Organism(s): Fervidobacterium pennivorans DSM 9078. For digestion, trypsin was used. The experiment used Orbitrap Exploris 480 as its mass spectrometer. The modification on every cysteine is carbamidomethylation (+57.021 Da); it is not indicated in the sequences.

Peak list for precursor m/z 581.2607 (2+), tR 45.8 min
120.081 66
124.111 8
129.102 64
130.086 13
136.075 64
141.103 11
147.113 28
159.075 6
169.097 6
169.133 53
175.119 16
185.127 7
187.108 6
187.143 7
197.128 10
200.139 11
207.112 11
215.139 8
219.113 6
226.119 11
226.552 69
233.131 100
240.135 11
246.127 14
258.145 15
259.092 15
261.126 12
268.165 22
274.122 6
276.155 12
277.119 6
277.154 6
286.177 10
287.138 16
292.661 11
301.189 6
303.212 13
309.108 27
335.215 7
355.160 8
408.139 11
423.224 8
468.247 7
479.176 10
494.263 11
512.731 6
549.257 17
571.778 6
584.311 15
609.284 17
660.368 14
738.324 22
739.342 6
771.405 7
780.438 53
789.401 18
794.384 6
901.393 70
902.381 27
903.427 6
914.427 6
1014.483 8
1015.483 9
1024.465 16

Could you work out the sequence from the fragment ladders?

Precursor m/z 581.2607, charge 2+, neutral mass 1160.507 Da.

y series (read from the C-terminus; start 19.018, water plus a proton):
y1 147.113: +128.095 = K
y2 276.155: +129.042 = E
y3 423.224: +147.069 = F
y4 494.263: +71.039 = A
y5 609.284: +115.021 = D
y6 738.324: +129.040 = E
y7 901.393: +163.069 = Y
y8 1014.483: +113.090 = L/I
From the last y ion to the intact peptide (MH+): 147.03 = M(+15.99)

Assigned peptide M[Oxidation]IYEDAFEK, theoretical mass 1160.506 Da. Caveat: nothing in these steps tells L from I.

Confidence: 99%
Fragment matches:
120.081 imm(F)
129.102 y1-H2O
130.086 y1-NH3
136.075 imm(Y)
147.113 y1
197.128 b2-CH4SO
233.131 a2
258.145 y2-H2O
261.126 b2
276.155 y2
408.139 int. YED
423.224 y3
479.176 int. YEDA
494.263 y4
549.257 precursor-CH4SO++
609.284 y5
738.324 y6
901.393 y7
1014.483 y8
1015.483 y8 iso1